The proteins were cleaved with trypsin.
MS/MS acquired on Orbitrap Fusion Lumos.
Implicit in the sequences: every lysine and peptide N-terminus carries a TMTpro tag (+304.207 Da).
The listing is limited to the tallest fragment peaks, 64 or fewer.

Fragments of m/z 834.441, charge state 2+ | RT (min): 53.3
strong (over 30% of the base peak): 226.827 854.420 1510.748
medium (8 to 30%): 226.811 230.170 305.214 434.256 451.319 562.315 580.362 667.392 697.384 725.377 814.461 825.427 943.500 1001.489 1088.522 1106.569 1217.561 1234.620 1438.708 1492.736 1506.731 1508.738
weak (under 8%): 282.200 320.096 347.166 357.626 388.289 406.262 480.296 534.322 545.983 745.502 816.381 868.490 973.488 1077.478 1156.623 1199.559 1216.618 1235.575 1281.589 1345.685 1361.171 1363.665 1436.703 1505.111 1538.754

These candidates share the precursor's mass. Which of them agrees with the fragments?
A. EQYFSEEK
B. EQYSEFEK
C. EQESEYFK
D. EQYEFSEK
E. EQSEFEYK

Final answer: D, EQYEFSEK.

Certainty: 99%
Assigned peaks: {"cleaved tag": 305.214, "a(1)": 406.262, "b(1)": 434.256, "y(1)": 451.319, "a(2)": 534.322, "b(2)": 562.315, "y(2)": 580.362, "y(3)": 667.392, "a(3)": 697.384, "b(3)": 725.377, "y(4)": 814.461, "b(4)": 854.420, "y(5)": 943.500, "a(5)": 973.488, "b(5)": 1001.489, "b(6)": 1088.522, "y(6)": 1106.569, "b(7)-H2O": 1199.559, "y(7)-H2O": 1216.618, "b(7)": 1217.561, "y(7)": 1234.620}